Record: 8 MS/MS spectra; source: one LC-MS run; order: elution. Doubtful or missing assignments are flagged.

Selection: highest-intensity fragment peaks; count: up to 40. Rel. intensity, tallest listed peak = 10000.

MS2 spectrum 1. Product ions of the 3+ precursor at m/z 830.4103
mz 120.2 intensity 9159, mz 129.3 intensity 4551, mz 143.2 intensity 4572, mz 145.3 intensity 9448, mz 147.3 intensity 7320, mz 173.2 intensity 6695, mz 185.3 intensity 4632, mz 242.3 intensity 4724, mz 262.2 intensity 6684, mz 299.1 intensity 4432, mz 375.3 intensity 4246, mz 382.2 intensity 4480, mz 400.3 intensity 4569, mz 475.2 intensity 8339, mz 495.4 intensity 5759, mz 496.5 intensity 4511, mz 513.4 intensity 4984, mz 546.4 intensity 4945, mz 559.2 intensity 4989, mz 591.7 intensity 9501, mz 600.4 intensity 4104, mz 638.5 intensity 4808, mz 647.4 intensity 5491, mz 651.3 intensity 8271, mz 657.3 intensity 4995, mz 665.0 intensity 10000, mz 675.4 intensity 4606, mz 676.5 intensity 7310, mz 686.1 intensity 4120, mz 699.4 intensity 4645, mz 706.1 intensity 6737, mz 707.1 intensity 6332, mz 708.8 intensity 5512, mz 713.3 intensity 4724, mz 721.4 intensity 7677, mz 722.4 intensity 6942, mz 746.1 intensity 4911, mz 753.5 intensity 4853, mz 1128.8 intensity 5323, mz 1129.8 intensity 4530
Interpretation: TADQTSLHLVDFLVQNC[Carbamidomethyl]GNLDK selected as M+1, possible
Annotation:
mz 120.2 intensity 9159 immonium F, mz 129.3 intensity 4551 n/a, mz 143.2 intensity 4572 n/a, mz 145.3 intensity 9448 a2, mz 147.3 intensity 7320 y1, mz 173.2 intensity 6695 b2, mz 185.3 intensity 4632 n/a, mz 242.3 intensity 4724 n/a, mz 262.2 intensity 6684 y2, mz 299.1 intensity 4432 n/a, mz 375.3 intensity 4246 y3, mz 382.2 intensity 4480 n/a, mz 400.3 intensity 4569 n/a, mz 475.2 intensity 8339 n/a, mz 495.4 intensity 5759 n/a, mz 496.5 intensity 4511 n/a, mz 513.4 intensity 4984 n/a, mz 546.4 intensity 4945 y5, mz 559.2 intensity 4989 n/a, mz 591.7 intensity 9501 y15+++ or b11++, mz 600.4 intensity 4104 n/a, mz 638.5 intensity 4808 n/a, mz 647.4 intensity 5491 n/a, mz 651.3 intensity 8271 n/a, mz 657.3 intensity 4995 n/a, mz 665.0 intensity 10000 b12++, mz 675.4 intensity 4606 n/a, mz 676.5 intensity 7310 n/a, mz 686.1 intensity 4120 n/a, mz 699.4 intensity 4645 b7-H2O, mz 706.1 intensity 6737 n/a, mz 707.1 intensity 6332 n/a, mz 708.8 intensity 5512 n/a, mz 713.3 intensity 4724 n/a, mz 721.4 intensity 7677 b13++, mz 722.4 intensity 6942 n/a, mz 746.1 intensity 4911 n/a, mz 753.5 intensity 4853 n/a, mz 1128.8 intensity 5323 n/a, mz 1129.8 intensity 4530 n/a

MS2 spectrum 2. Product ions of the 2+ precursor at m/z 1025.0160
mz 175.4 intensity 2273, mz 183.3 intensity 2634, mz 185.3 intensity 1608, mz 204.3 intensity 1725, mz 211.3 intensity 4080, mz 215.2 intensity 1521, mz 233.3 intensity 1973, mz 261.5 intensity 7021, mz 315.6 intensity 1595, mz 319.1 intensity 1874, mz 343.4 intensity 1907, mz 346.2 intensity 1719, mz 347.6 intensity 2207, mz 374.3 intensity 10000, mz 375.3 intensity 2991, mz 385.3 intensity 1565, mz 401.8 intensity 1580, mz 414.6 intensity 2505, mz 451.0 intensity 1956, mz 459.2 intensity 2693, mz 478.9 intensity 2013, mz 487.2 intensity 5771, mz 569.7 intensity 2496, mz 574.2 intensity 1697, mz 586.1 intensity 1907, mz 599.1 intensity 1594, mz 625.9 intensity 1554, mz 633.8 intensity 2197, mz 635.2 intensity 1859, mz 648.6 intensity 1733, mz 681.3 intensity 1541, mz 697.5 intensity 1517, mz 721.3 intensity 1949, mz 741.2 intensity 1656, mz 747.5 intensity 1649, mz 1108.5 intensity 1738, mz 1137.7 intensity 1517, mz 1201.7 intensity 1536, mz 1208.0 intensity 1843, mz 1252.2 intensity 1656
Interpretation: IPYLPITNFNQNWQDGK selected as M+1, likely
Annotation:
mz 175.4 intensity 2273 n/a, mz 183.3 intensity 2634 a2, mz 185.3 intensity 1608 n/a, mz 204.3 intensity 1725 y2, mz 211.3 intensity 4080 b2, mz 215.2 intensity 1521 n/a, mz 233.3 intensity 1973 n/a, mz 261.5 intensity 7021 n/a, mz 315.6 intensity 1595 n/a, mz 319.1 intensity 1874 y3, mz 343.4 intensity 1907 n/a, mz 346.2 intensity 1719 a3, mz 347.6 intensity 2207 n/a, mz 374.3 intensity 10000 b3, mz 375.3 intensity 2991 b3 13C, mz 385.3 intensity 1565 n/a, mz 401.8 intensity 1580 n/a, mz 414.6 intensity 2505 n/a, mz 451.0 intensity 1956 n/a, mz 459.2 intensity 2693 n/a, mz 478.9 intensity 2013 n/a, mz 487.2 intensity 5771 b4, mz 569.7 intensity 2496 n/a, mz 574.2 intensity 1697 n/a, mz 586.1 intensity 1907 n/a, mz 599.1 intensity 1594 n/a, mz 625.9 intensity 1554 y10++, mz 633.8 intensity 2197 n/a, mz 635.2 intensity 1859 n/a, mz 648.6 intensity 1733 n/a, mz 681.3 intensity 1541 n/a, mz 697.5 intensity 1517 b6, mz 721.3 intensity 1949 n/a, mz 741.2 intensity 1656 n/a, mz 747.5 intensity 1649 y6, mz 1108.5 intensity 1738 n/a, mz 1137.7 intensity 1517 n/a, mz 1201.7 intensity 1536 n/a, mz 1208.0 intensity 1843 n/a, mz 1252.2 intensity 1656 n/a

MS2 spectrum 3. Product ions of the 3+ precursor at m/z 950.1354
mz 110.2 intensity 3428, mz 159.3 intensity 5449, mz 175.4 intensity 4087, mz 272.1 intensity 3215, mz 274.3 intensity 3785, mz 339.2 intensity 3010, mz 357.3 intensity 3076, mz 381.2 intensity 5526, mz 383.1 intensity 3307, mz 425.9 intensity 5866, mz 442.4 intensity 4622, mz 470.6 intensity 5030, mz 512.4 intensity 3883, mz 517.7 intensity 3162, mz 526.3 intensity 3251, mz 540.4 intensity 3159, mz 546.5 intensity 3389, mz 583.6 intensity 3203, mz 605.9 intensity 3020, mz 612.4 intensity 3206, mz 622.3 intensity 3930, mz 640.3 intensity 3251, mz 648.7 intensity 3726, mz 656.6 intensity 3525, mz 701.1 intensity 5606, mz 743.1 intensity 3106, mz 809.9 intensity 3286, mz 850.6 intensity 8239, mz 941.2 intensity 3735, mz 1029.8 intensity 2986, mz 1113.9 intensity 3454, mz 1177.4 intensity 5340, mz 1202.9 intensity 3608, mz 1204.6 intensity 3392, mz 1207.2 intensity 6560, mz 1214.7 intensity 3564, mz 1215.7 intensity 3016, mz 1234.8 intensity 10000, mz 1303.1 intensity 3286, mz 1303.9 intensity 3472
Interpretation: unassigned

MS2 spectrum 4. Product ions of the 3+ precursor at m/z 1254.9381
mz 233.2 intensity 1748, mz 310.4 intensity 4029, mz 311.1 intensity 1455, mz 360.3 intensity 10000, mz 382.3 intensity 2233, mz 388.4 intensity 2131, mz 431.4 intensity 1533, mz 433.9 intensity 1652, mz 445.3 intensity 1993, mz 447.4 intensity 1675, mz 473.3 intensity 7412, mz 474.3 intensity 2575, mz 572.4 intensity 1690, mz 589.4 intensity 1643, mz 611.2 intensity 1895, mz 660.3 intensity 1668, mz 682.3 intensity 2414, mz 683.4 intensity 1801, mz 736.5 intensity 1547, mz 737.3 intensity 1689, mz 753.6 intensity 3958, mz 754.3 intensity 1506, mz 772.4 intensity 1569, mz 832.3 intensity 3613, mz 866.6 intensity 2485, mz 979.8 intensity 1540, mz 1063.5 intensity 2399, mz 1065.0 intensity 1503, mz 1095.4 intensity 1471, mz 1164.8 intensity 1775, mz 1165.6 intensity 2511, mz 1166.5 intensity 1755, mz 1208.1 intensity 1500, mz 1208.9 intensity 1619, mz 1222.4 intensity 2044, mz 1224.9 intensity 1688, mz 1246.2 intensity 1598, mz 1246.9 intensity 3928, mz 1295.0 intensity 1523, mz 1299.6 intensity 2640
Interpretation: HLDSSAAAIIDAPM[Oxidation]DIPGLN[Deamidated]LSQQEYYPYVYYK, possible or HLDSSAAAIIDAPM[Oxidation]DIPGLNLSQQ[Deamidated]EYYPYVYYK, unlikely or HLDSSAAAIIDAPM[Oxidation]DIPGLNLSQ[Deamidated]QEYYPYVYYK, unlikely or HLDSSAAAIIDAPM[Oxidation]DIPGLNLSQQEYYPYVYYK selected as M+1, unlikely
Annotation for the leading candidate:
mz 233.2 intensity 1748 b2-H2O, mz 310.4 intensity 4029 y2, mz 311.1 intensity 1455 n/a, mz 360.3 intensity 10000 n/a, mz 382.3 intensity 2233 n/a, mz 388.4 intensity 2131 n/a, mz 431.4 intensity 1533 n/a, mz 433.9 intensity 1652 b9++, mz 445.3 intensity 1993 n/a, mz 447.4 intensity 1675 n/a, mz 473.3 intensity 7412 y3, mz 474.3 intensity 2575 y3 13C, mz 572.4 intensity 1690 y4, mz 589.4 intensity 1643 n/a, mz 611.2 intensity 1895 b6, mz 660.3 intensity 1668 n/a, mz 682.3 intensity 2414 b7, mz 683.4 intensity 1801 n/a, mz 736.5 intensity 1547 n/a, mz 737.3 intensity 1689 n/a, mz 753.6 intensity 3958 b8, mz 754.3 intensity 1506 n/a, mz 772.4 intensity 1569 y11++, mz 832.3 intensity 3613 y6, mz 866.6 intensity 2485 b9, mz 979.8 intensity 1540 n/a, mz 1063.5 intensity 2399 y17++, mz 1065.0 intensity 1503 n/a, mz 1095.4 intensity 1471 n/a, mz 1164.8 intensity 1775 n/a, mz 1165.6 intensity 2511 b12, mz 1166.5 intensity 1755 b12 13C, mz 1208.1 intensity 1500 n/a, mz 1208.9 intensity 1619 n/a, mz 1222.4 intensity 2044 n/a, mz 1224.9 intensity 1688 n/a, mz 1246.2 intensity 1598 n/a, mz 1246.9 intensity 3928 n/a, mz 1295.0 intensity 1523 n/a, mz 1299.6 intensity 2640 y21++

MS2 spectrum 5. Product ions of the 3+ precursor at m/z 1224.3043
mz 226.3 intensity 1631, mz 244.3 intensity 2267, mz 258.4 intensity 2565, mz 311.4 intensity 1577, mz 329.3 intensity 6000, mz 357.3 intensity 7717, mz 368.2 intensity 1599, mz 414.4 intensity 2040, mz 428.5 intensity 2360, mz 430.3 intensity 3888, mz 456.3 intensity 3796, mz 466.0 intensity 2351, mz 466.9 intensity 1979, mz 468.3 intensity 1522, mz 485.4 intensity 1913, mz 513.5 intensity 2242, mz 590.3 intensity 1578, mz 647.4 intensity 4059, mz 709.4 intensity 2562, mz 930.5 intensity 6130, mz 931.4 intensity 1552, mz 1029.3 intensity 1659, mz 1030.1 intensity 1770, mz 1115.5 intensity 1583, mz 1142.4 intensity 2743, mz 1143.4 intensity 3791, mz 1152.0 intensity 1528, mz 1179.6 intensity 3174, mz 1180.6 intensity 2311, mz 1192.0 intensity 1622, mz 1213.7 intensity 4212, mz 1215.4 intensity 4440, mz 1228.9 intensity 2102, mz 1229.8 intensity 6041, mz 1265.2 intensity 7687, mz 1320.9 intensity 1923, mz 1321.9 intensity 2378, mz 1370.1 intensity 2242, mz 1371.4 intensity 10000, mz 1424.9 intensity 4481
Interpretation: VSGLVGPVNPAAC[Carbamidomethyl]RPAELLAQEAGVALVPWGC[Carbamidomethyl]PGTR selected as M+1, unlikely or VSGLVGPVNPAAC[Carbamidomethyl]RPAELLAQ[Deamidated]EAGVALVPWGC[Carbamidomethyl]PGTR, unlikely
Annotation for the leading candidate:
mz 226.3 intensity 1631 b3-H2O, mz 244.3 intensity 2267 b3, mz 258.4 intensity 2565 y2-H2O, mz 311.4 intensity 1577 n/a, mz 329.3 intensity 6000 n/a, mz 357.3 intensity 7717 b4, mz 368.2 intensity 1599 n/a, mz 414.4 intensity 2040 n/a, mz 428.5 intensity 2360 a5, mz 430.3 intensity 3888 y4, mz 456.3 intensity 3796 b5, mz 466.0 intensity 2351 y8++, mz 466.9 intensity 1979 n/a, mz 468.3 intensity 1522 n/a, mz 485.4 intensity 1913 a6, mz 513.5 intensity 2242 b6, mz 590.3 intensity 1578 y5, mz 647.4 intensity 4059 y6, mz 709.4 intensity 2562 b8, mz 930.5 intensity 6130 y8, mz 931.4 intensity 1552 y8 13C, mz 1029.3 intensity 1659 n/a, mz 1030.1 intensity 1770 n/a, mz 1115.5 intensity 1583 b22++, mz 1142.4 intensity 2743 n/a, mz 1143.4 intensity 3791 y33+++, mz 1152.0 intensity 1528 n/a, mz 1179.6 intensity 3174 b24++, mz 1180.6 intensity 2311 n/a, mz 1192.0 intensity 1622 n/a, mz 1213.7 intensity 4212 y11, mz 1215.4 intensity 4440 n/a, mz 1228.9 intensity 2102 n/a, mz 1229.8 intensity 6041 n/a, mz 1265.2 intensity 7687 b26++, mz 1320.9 intensity 1923 n/a, mz 1321.9 intensity 2378 n/a, mz 1370.1 intensity 2242 n/a, mz 1371.4 intensity 10000 n/a, mz 1424.9 intensity 4481 n/a

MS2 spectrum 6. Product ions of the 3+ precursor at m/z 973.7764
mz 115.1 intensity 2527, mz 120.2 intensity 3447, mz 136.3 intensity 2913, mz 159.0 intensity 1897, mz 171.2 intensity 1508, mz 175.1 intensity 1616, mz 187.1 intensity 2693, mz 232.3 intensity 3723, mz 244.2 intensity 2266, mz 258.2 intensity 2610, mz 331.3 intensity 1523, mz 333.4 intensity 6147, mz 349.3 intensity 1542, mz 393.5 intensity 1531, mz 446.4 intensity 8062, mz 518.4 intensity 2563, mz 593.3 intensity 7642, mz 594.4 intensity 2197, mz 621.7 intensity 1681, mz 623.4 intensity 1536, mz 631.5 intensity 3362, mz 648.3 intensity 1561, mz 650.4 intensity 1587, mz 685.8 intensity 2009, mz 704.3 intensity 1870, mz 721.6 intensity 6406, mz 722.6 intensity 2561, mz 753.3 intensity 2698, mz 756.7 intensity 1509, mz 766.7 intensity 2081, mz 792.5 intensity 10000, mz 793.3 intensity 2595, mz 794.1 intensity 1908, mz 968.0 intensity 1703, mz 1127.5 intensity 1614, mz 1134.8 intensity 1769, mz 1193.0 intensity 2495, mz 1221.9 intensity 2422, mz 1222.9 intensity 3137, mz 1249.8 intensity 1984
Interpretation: GEAYNLFEHNC[Carbamidomethyl]NTFSNEVAQFLTGR selected as M+1, unlikely or GEAYNLFEHNC[Carbamidomethyl]N[Deamidated]TFSNEVAQFLTGR, unlikely or GEAYNLFEHN[Deamidated]C[Carbamidomethyl]NTFSNEVAQFLTGR, unlikely or GEAYNLFEHNC[Carbamidomethyl]NTFSN[Deamidated]EVAQFLTGR, unlikely
Annotation for the leading candidate:
mz 115.1 intensity 2527 n/a, mz 120.2 intensity 3447 immonium F, mz 136.3 intensity 2913 immonium Y, mz 159.0 intensity 1897 a2, mz 171.2 intensity 1508 n/a, mz 175.1 intensity 1616 y1, mz 187.1 intensity 2693 b2, mz 232.3 intensity 3723 y2, mz 244.2 intensity 2266 n/a, mz 258.2 intensity 2610 b3, mz 331.3 intensity 1523 n/a, mz 333.4 intensity 6147 y3, mz 349.3 intensity 1542 n/a, mz 393.5 intensity 1531 n/a, mz 446.4 intensity 8062 y4, mz 518.4 intensity 2563 b5-NH3, mz 593.3 intensity 7642 y5, mz 594.4 intensity 2197 y5 13C, mz 621.7 intensity 1681 n/a, mz 623.4 intensity 1536 n/a, mz 631.5 intensity 3362 b6-NH3, mz 648.3 intensity 1561 b6, mz 650.4 intensity 1587 n/a, mz 685.8 intensity 2009 n/a, mz 704.3 intensity 1870 n/a, mz 721.6 intensity 6406 y6, mz 722.6 intensity 2561 y6 13C, mz 753.3 intensity 2698 n/a, mz 756.7 intensity 1509 n/a, mz 766.7 intensity 2081 n/a, mz 792.5 intensity 10000 y7 or y14++, mz 793.3 intensity 2595 n/a, mz 794.1 intensity 1908 n/a, mz 968.0 intensity 1703 n/a, mz 1127.5 intensity 1614 n/a, mz 1134.8 intensity 1769 y10, mz 1193.0 intensity 2495 y20++, mz 1221.9 intensity 2422 y11, mz 1222.9 intensity 3137 n/a, mz 1249.8 intensity 1984 y21++

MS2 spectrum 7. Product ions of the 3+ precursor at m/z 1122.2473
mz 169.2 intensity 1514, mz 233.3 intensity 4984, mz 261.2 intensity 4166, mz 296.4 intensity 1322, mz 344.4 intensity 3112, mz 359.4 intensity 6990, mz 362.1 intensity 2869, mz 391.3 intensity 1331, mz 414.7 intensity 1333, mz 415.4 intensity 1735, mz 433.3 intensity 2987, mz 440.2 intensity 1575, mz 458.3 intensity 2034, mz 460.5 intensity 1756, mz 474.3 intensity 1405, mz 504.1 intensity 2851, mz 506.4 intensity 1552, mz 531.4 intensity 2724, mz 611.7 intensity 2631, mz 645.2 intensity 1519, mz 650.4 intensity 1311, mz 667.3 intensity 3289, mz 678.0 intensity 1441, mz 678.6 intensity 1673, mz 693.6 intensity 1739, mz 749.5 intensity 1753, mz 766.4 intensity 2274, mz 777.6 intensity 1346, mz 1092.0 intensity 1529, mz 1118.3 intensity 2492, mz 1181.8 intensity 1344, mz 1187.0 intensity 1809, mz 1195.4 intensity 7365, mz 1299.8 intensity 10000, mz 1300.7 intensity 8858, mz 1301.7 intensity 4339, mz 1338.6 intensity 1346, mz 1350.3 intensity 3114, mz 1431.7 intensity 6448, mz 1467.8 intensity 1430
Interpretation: M[Oxidation]ITAAYVPLPTYHNLFPDSMTATQLLVPSR selected as M+1, likely or M[Oxidation]ITAAYVPLPTYHN[Deamidated]LFPDSMTATQLLVPSR, unlikely
Annotation for the leading candidate:
mz 169.2 intensity 1514 n/a, mz 233.3 intensity 4984 a2, mz 261.2 intensity 4166 b2, mz 296.4 intensity 1322 n/a, mz 344.4 intensity 3112 n/a, mz 359.4 intensity 6990 y3, mz 362.1 intensity 2869 b3, mz 391.3 intensity 1331 n/a, mz 414.7 intensity 1333 n/a, mz 415.4 intensity 1735 n/a, mz 433.3 intensity 2987 b4, mz 440.2 intensity 1575 y4-H2O, mz 458.3 intensity 2034 y4, mz 460.5 intensity 1756 n/a, mz 474.3 intensity 1405 n/a, mz 504.1 intensity 2851 b5, mz 506.4 intensity 1552 n/a, mz 531.4 intensity 2724 n/a, mz 611.7 intensity 2631 n/a, mz 645.2 intensity 1519 n/a, mz 650.4 intensity 1311 n/a, mz 667.3 intensity 3289 b6, mz 678.0 intensity 1441 n/a, mz 678.6 intensity 1673 n/a, mz 693.6 intensity 1739 n/a, mz 749.5 intensity 1753 n/a, mz 766.4 intensity 2274 b7, mz 777.6 intensity 1346 n/a, mz 1092.0 intensity 1529 n/a, mz 1118.3 intensity 2492 n/a, mz 1181.8 intensity 1344 b21-H2O++, mz 1187.0 intensity 1809 n/a, mz 1195.4 intensity 7365 n/a, mz 1299.8 intensity 10000 y23++, mz 1300.7 intensity 8858 n/a, mz 1301.7 intensity 4339 n/a, mz 1338.6 intensity 1346 n/a, mz 1350.3 intensity 3114 n/a, mz 1431.7 intensity 6448 n/a, mz 1467.8 intensity 1430 n/a

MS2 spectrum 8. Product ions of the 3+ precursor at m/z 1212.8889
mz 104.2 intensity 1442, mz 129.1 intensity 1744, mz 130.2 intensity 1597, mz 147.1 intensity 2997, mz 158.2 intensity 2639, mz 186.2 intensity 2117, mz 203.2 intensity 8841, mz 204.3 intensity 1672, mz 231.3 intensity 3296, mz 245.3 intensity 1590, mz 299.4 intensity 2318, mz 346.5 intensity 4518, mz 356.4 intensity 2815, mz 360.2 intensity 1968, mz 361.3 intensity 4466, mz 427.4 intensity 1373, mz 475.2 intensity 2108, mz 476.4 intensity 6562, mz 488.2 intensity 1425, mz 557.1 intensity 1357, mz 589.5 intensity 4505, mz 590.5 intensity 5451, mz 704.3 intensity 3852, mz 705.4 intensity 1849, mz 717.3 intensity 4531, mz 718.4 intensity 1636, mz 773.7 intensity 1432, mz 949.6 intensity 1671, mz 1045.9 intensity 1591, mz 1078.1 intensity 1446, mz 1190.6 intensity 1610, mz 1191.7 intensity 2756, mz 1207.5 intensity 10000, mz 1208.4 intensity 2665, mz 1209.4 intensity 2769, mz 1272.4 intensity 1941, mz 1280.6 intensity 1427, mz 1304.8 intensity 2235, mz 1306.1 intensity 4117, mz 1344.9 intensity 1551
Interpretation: MVDEDQDEEEEKDSILGQLQNLQNMDLDTIK selected as M+1, unlikely or MVDEDQDEEEEKDSILGQLQN[Deamidated]LQNMDLDTIK, unlikely or MVDEDQDEEEEKDSILGQLQNLQ[Deamidated]NMDLDTIK, unlikely or MVDEDQDEEEEKDSILGQLQ[Deamidated]NLQNMDLDTIK, unlikely
Annotation for the leading candidate:
mz 104.2 intensity 1442 immonium M, mz 129.1 intensity 1744 y1-H2O, mz 130.2 intensity 1597 n/a, mz 147.1 intensity 2997 y1, mz 158.2 intensity 2639 n/a, mz 186.2 intensity 2117 n/a, mz 203.2 intensity 8841 a2, mz 204.3 intensity 1672 n/a, mz 231.3 intensity 3296 b2, mz 245.3 intensity 1590 n/a, mz 299.4 intensity 2318 n/a, mz 346.5 intensity 4518 b3, mz 356.4 intensity 2815 n/a, mz 360.2 intensity 1968 n/a, mz 361.3 intensity 4466 y3, mz 427.4 intensity 1373 n/a, mz 475.2 intensity 2108 b4, mz 476.4 intensity 6562 y4, mz 488.2 intensity 1425 n/a, mz 557.1 intensity 1357 n/a, mz 589.5 intensity 4505 y5, mz 590.5 intensity 5451 b5, mz 704.3 intensity 3852 y6, mz 705.4 intensity 1849 y6 13C, mz 717.3 intensity 4531 y12++, mz 718.4 intensity 1636 n/a, mz 773.7 intensity 1432 y13++, mz 949.6 intensity 1671 y8, mz 1045.9 intensity 1591 b18++, mz 1078.1 intensity 1446 n/a, mz 1190.6 intensity 1610 y10, mz 1191.7 intensity 2756 n/a, mz 1207.5 intensity 10000 n/a, mz 1208.4 intensity 2665 n/a, mz 1209.4 intensity 2769 n/a, mz 1272.4 intensity 1941 n/a, mz 1280.6 intensity 1427 n/a, mz 1304.8 intensity 2235 y11, mz 1306.1 intensity 4117 n/a, mz 1344.9 intensity 1551 n/a

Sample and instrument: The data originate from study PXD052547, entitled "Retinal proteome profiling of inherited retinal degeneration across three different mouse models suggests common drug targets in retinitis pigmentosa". organism=Mus musculus. The sample was digested using trypsin. These are HCD spectra acquired on Orbitrap Fusion Lumos. Fragment m/z values are accurate only to about 0.5.